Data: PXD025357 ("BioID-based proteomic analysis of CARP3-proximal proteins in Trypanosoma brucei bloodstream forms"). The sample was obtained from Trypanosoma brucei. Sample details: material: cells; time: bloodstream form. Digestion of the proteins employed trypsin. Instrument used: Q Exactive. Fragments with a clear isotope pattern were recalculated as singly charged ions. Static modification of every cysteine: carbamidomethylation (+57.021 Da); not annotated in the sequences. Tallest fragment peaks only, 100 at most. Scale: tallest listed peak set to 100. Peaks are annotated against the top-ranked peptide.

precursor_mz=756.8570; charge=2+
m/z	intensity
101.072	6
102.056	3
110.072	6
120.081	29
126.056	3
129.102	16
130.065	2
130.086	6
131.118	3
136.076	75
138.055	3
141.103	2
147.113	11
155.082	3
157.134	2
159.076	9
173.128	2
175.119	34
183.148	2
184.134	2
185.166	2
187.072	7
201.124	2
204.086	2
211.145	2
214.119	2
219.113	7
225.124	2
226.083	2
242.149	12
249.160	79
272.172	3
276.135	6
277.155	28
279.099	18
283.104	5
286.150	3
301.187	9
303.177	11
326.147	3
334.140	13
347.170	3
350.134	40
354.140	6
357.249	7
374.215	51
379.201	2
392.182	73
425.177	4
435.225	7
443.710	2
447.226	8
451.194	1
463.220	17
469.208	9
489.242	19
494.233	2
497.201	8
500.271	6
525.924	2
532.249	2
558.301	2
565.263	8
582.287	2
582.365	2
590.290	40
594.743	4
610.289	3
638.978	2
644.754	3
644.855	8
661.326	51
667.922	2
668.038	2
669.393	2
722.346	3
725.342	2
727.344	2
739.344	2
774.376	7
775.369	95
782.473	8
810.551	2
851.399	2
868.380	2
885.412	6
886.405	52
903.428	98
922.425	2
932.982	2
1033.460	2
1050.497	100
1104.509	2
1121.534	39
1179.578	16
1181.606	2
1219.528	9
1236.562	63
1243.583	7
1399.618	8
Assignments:
* 101.072 = imm(Q)
* 120.081 = imm(F)
* 136.076 = imm(Y)
* 159.076 = int(DA-CO)
* 175.119 = y(1)
* 187.072 = int(DA)
* 219.113 = int(AF)
* 249.160 = a(2)
* 276.135 = int(FQ)
* 277.155 = b(2)
* 279.099 = int(YD)
* 286.150 = y(2)-NH3
* 303.177 = y(2)
* 334.140 = int(DAF)
* 347.170 = int(AFQ)
* 350.134 = int(YDA)
* 374.215 = y(3)
* 392.182 = b(3)
* 435.225 = a(4)
* 463.220 = b(4)
* 489.242 = y(4)
* 497.201 = int(YDAF)
* 590.290 = y(5)
* 610.289 = b(5)
* 661.326 = y(6)
* 775.369 = y(7)
* 885.412 = y(8)-H2O
* 886.405 = y(8)-NH3
* 903.428 = y(8)
* 1050.497 = y(9)
* 1104.509 = y(10)-NH3
* 1121.534 = y(10)
* 1219.528 = y(11)-NH3
* 1236.562 = y(11)
* 1399.618 = y(12)
Proposed sequence: IYDAFQNATDAQR
Confidence: almost certain, 99%
PTMs: none
Chemical formula: C65H97N19O23
Source protein: Mitogen-activated protein kinase (Tb10.70.2070, Q38B88)
Residues: 44-56
Species: Trypanosoma brucei